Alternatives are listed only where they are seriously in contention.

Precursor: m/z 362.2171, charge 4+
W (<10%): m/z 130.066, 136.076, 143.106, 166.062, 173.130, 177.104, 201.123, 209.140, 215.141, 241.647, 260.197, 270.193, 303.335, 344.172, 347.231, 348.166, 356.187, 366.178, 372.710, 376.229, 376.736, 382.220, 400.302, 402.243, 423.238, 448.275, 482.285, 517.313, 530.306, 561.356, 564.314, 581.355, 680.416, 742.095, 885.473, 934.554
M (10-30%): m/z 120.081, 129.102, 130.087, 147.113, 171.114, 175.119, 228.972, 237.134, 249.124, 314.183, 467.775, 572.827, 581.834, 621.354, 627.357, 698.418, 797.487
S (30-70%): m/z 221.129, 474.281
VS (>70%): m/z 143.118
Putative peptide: IGLEVHVHLTSLK
Reliability: high, 99%
Modifications: none
Cleavages seen: 11 of 12
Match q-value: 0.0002
Neutral mass: 1444.839 Da
Fragment ions:
147.113: y1
260.197: y2
347.231: y3
448.275: y4
561.356: y5
698.418: y6
797.487: y7
934.554: y8
467.775: y8²⁺
517.313: y9²⁺
581.834: y10²⁺
171.114: b2
129.102: y1-H2O
130.087: y1-NH3
680.416: y6-H2O
572.827: y10-H2O²⁺
143.118: a2
173.130: int SL-CO
201.123: int SL
209.140: int VH-CO
215.141: int LT
237.134: int VH
348.166: int EVH-H2O
366.178: int EVH

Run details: Conditions of this sample: organism: Metallosphaera javensis; material: whole cells; treatment: none (host monoculture). The proteins had been digested by trypsin. Spectra were acquired by HCD fragmentation; the instrument was Orbitrap Exploris 480.